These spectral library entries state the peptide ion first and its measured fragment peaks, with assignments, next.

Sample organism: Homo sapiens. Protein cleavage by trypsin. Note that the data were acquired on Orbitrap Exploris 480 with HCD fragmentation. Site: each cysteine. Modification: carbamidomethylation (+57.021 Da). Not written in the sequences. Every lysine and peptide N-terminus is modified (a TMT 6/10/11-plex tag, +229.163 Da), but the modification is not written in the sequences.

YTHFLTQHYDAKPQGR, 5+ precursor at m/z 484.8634
110.071 100 immonium H
111.055 3
120.081 48 immonium F
136.075 22 immonium Y
175.119 5 y1
221.104 3
230.170 25 whole tag
233.165 7 FL-CO internal
248.180 5
261.161 3 FL internal
302.176 16
316.173 15 b3²⁺
376.276 25
389.708 15 b4²⁺
393.234 14 b1
407.758 3 y5²⁺
434.237 5 y9³⁺
443.276 25 y6²⁺
446.252 5 b5²⁺
446.751 5 b5²⁺ 13C
447.313 4
457.251 14 y4
466.286 4 a2
476.271 6 b2-H2O
487.770 13 b6-H2O²⁺
494.280 22 b2
500.789 22 y7²⁺
523.343 10
544.331 4 DAK internal
552.301 4
561.308 4
582.322 28 y8²⁺
603.346 4 a3
620.359 5
631.341 20 b3
650.851 10 y9²⁺
707.389 3 YDAK internal
731.415 4
765.406 4 y11²⁺
1009.520 3
P(correct): 0.99